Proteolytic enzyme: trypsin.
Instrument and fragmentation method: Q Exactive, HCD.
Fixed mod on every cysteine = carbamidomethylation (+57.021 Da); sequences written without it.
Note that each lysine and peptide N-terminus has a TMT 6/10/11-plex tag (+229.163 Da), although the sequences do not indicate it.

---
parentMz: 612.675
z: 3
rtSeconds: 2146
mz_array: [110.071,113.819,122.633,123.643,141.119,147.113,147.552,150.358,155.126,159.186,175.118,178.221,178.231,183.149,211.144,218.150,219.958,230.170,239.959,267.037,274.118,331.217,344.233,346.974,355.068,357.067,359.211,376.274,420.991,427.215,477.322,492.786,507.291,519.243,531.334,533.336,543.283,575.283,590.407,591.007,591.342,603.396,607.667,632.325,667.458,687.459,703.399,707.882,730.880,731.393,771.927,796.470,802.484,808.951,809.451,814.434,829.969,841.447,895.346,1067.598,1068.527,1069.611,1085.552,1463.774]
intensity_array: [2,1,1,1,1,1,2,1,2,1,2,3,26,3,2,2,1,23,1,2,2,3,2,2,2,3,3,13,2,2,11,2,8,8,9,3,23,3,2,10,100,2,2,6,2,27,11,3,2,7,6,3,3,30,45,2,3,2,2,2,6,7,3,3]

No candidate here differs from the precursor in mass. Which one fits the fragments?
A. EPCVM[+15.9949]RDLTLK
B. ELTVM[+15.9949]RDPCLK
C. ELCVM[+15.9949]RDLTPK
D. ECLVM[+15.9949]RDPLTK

D, namely ECLVM[+15.9949]RDPLTK. The b and y ions that match come to 4 for A, 3 for B, 9 for C and 12 for D.

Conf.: 99%
Interpreted peaks:
  376.274 y1 +K
  477.322 y2 +T
  590.407 y3 +L
  687.459 y4 +P
  344.233 y4++
  802.484 y5 +D
  359.211 b1 +E
  519.243 b2 +C
  632.325 b3 +L
  731.393 b4 +V
  575.283 b7++ +M[+15.9949]RD
  730.880 b10++ +PLT
  814.434 b5-CH4SO
  1085.552 b7-CH4SO
  331.217 a1
  703.399 a4
  591.342 precursor-CH4SO+++
  230.170 cleaved tag